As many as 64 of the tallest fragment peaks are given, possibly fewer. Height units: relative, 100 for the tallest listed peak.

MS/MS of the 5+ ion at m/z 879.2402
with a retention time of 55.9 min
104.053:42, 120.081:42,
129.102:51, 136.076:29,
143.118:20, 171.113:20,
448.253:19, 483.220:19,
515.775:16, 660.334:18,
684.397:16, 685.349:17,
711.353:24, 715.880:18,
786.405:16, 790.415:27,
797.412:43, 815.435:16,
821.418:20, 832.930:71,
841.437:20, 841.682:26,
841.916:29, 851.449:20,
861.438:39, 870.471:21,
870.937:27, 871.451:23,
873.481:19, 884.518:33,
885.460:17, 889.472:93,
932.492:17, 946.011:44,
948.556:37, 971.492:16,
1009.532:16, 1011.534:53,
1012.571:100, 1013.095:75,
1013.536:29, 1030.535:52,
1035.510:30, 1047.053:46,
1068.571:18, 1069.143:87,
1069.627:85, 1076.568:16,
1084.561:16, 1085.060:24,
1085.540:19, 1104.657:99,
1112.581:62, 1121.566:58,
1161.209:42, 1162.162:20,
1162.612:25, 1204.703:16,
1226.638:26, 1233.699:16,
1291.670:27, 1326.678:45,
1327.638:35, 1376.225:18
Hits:
1. KKNVDVMNTPGANSNAVAEEVMAMILAYYRHIVQADATTR (confidence 90%)
Modifications: none
Calculated mass: 4391.1824 Da
Error: -4.1 ppm
Bonds covered: 19 of 39
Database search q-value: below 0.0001
Species: Akkermansia muciniphila
Measured neutral mass: 4391.165 Da
Stretches of unproven order: N3-V6, N8-T9, P10-N13, S14-A16, A18-E19, Y29-I32, V33-D36, A37-R40
Fragment matches: 448.25: y4, 861.44: y8, 715.88: y12²⁺, 797.41: y13²⁺, 832.93: y14²⁺, 889.47: y15²⁺, 946.01: y16²⁺, 1011.53: y17²⁺, 1047.05: y18²⁺, 1112.58: y19²⁺, 1226.64: y21²⁺, 1326.68: y23²⁺, 1376.23: y24²⁺, 1121.57: y31³⁺, 129.10: b2²⁺, 684.40: b6, 815.44: b7, 1030.54: b9, 515.78: b9²⁺, 685.35: b13²⁺, 821.42: b16²⁺, 870.94: b17²⁺, 1035.51: b20²⁺, 143.12: internal AV-CO, 171.11: internal AV, 104.05: imm. M, 136.08: imm. Y

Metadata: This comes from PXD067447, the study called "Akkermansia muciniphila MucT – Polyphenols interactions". Sample organism: Akkermansia muciniphila ATCC BAA-835. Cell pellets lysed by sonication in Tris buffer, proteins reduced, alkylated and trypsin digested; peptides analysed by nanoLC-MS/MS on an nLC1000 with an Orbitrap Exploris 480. Conditions of this sample: strain: MucT (ATCC BAA-835); material: cells; medium: basal medium; treatment: vehicle control; time: 12 h. Protease: trypsin. MS instrument: Orbitrap Exploris 480 | fragmentation: HCD.